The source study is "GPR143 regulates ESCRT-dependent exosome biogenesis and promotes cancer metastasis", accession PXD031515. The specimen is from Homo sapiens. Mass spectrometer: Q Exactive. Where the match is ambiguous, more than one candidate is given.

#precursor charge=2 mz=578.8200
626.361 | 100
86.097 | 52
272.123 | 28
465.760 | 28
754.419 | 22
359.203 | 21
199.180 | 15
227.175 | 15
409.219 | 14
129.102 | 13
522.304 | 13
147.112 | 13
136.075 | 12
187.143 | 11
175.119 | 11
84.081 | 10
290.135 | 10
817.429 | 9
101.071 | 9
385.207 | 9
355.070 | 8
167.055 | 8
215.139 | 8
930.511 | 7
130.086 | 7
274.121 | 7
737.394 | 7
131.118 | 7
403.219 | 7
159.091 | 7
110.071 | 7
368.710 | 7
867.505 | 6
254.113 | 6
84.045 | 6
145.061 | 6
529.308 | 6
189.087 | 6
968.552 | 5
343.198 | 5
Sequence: unidentified